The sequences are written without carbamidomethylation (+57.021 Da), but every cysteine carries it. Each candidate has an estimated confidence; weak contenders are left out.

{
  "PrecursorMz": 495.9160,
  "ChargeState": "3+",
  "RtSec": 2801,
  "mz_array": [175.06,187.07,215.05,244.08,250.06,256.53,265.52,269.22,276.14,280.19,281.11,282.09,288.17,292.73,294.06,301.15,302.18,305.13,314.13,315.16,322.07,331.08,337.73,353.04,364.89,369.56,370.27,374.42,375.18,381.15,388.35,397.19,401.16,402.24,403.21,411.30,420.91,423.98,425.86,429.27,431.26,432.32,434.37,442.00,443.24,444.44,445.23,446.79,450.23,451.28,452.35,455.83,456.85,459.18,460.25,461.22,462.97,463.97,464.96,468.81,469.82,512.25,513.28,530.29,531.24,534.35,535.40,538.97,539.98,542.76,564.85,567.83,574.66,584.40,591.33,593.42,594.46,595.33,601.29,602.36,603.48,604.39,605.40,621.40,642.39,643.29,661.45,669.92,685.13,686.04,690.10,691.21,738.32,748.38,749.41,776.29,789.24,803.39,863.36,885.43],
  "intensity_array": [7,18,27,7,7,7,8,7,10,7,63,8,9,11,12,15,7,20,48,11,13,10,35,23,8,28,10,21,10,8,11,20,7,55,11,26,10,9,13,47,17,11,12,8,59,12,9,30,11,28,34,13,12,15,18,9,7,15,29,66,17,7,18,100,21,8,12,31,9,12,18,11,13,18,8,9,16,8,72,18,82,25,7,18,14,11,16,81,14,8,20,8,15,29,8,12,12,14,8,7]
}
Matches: {"M(ox)PLHQDFAQNIR": "99%"}
Modified residues: oxidation on M1; Theoretical neutral mass: 1484.7194 Da; Backbone bonds with an ion: 10 of 11; Protein: Probable cytosol aminopeptidase (pepA, Q600J3); Position in protein: 382-393; Protein's organism: Mesomycoplasma hyopneumoniae; Precursor neutral mass: 1484.726 Da; Stretches of unproven order: H4-Q5
Assignments:
- y1, 175.06
- y2, 288.17
- b6 2+, 369.56
- y3, 402.24
- y3 isotope, 403.21
- b7 2+, 443.24
- y4-H2O, 512.25
- y4, 530.29
- y4 isotope, 531.24
- b9 2+, 542.76
- y9 2+, 564.85
- y5, 601.29
- y5 isotope, 602.36
- y10 2+, 621.40
- y11 2+, 669.92
- b6, 738.32
- y6, 748.38
- y6 isotope, 749.41
- y7, 863.36
- b7, 885.43

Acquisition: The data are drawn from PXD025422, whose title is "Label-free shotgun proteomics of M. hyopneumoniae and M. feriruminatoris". The study's record names Mesomycoplasma hyopneumoniae 232 and Mycoplasma feriruminatoris. Sample conditions: strain: 232; material: cells; medium: Hayflick medium without glucose with 0.5% sodium pyruvate; time: 48 h growth. Peptides were produced with trypsin as the protease. The instrument was LTQ Orbitrap Velos, and the fragmentation method was CID. The fragment scans are low resolution (about ±0.5 m/z).